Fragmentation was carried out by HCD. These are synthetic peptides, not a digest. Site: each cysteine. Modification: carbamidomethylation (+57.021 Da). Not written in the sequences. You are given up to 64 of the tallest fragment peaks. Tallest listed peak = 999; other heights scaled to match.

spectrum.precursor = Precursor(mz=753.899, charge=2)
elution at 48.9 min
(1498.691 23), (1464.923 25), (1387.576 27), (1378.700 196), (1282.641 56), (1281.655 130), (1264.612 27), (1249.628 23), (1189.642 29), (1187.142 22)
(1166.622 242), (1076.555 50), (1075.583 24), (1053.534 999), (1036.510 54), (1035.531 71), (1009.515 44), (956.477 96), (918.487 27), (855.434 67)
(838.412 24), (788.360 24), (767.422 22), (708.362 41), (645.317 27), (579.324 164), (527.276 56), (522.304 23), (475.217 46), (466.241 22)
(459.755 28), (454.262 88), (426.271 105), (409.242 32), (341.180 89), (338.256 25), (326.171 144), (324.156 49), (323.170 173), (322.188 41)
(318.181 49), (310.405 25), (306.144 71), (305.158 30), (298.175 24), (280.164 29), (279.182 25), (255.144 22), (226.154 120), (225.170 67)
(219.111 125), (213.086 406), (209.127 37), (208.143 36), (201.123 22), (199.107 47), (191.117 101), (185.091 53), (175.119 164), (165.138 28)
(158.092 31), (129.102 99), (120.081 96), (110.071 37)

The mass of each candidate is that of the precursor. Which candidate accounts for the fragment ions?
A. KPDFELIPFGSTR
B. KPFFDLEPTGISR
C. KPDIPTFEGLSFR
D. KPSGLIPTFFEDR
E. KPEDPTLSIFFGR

C

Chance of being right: 99%
What each peak is: 120.081 immonium F, 158.092 y1-17, 175.119 y1, 185.091 int. PD-28, 199.107 int. PT, 201.123 int. LS, 208.143 b2-18, 209.127 b2-17, 213.086 int. PD, 226.154 b2, 305.158 y2-17, 322.188 y2, 323.170 b3-18, 324.156 b3-17, 326.171 int. PDI, 341.180 b3, 426.271 a4, 454.262 b4, 475.217 int. PTFE, 522.304 y4, 527.276 y9^2, 579.324 y5, 708.362 y6, 838.412 y7-17, 855.434 y7, 956.477 y8, 1035.531 y9-18, 1036.510 y9-17, 1053.534 y9, 1166.622 y10, 1264.612 y11-17, 1281.655 y11, 1378.700 y12